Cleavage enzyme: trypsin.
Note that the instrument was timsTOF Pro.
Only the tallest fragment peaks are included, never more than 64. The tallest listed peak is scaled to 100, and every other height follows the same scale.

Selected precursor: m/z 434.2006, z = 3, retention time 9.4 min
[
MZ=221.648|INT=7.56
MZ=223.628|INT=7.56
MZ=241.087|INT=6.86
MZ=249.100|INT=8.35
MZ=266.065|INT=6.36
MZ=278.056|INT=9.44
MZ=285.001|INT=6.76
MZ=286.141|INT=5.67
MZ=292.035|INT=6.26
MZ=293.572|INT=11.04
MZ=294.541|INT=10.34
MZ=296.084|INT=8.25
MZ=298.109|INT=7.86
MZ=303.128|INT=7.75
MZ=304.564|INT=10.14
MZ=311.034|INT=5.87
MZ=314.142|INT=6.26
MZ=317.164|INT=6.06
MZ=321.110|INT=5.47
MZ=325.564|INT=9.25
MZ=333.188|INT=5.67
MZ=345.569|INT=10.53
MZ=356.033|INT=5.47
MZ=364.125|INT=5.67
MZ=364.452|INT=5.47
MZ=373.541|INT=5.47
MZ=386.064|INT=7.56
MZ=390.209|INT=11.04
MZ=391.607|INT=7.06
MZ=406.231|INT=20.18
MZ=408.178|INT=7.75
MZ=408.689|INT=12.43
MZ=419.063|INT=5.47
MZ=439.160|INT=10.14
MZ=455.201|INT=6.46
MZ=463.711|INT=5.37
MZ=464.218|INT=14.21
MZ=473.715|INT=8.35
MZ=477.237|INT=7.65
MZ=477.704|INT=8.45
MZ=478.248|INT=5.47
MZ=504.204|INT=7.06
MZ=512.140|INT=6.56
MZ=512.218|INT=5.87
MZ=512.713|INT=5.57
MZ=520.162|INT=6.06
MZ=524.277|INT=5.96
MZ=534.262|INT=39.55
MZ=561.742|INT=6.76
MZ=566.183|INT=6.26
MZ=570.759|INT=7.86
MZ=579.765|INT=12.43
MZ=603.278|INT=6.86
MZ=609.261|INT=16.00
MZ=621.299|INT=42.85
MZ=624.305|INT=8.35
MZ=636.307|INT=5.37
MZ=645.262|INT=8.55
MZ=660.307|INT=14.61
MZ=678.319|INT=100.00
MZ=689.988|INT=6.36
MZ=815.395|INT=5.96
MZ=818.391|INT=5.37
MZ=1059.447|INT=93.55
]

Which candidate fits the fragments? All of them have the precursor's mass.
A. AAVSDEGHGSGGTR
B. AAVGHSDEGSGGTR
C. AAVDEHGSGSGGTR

The answer is C.

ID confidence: firm, 99%
Interpreted peaks: 286.141 internal-AVD, 303.128 internal-SGGT, 333.188 y3+, 390.209 y4+, 439.160 internal-DEHG, 463.711 y10-H2O++, 477.237 y5+, 504.204 b12-H2O++, 534.262 y6+, 570.759 y12-H2O++, 579.765 y12++, 603.278 y7-H2O+, 621.299 y7+, 660.307 y8-H2O+, 678.319 y8+, 1059.447 y11+